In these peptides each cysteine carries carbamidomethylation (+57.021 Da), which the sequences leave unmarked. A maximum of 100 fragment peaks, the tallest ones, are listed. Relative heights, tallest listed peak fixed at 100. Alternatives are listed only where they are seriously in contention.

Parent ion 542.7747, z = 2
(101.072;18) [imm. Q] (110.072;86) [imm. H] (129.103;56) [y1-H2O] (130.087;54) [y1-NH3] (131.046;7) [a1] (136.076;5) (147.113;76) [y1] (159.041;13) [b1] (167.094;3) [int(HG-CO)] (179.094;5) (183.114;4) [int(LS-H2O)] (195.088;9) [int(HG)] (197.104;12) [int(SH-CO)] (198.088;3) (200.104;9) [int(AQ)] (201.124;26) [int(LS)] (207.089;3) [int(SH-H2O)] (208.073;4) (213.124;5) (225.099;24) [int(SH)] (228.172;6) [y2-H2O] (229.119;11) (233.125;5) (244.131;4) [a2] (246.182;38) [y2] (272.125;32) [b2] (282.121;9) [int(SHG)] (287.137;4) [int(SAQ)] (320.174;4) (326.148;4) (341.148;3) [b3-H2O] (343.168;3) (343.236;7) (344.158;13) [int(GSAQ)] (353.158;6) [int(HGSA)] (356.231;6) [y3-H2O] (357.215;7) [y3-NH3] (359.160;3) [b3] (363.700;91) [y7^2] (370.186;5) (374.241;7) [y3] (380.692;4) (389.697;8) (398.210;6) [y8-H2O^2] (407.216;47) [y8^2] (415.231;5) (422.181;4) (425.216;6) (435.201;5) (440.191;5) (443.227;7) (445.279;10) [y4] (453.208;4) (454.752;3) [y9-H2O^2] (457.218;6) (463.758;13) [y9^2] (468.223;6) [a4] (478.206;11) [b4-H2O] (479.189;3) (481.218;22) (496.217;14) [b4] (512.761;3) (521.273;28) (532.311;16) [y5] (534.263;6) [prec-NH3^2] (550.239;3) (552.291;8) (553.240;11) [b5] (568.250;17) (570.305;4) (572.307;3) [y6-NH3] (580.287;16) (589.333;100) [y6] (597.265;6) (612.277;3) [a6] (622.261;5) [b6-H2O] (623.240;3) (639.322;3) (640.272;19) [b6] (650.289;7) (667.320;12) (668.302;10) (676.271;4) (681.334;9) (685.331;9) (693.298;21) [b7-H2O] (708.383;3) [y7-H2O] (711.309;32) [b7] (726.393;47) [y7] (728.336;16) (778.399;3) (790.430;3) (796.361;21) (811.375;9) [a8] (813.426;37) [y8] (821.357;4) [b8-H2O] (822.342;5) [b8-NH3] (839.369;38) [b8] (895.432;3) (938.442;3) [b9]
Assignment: [Carbamyl]-DLSHGSAQVK [99%]
Precursor mass error: +3.6 ppm | Species: Homo sapiens | Residues the ladder does not order: none

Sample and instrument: Species sampled: Homo sapiens. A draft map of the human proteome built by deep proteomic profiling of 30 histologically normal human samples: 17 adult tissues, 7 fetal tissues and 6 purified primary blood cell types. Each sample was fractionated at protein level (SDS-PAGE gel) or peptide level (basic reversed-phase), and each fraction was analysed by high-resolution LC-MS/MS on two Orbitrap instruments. Conditions of this sample: clinical group: histologically normal; time: adult; material: liver; extract: basic reversed-phase peptide fractionation; method: basic reversed-phase fractionation, LTQ Orbitrap Velos; fraction: 04. Frag. method: HCD.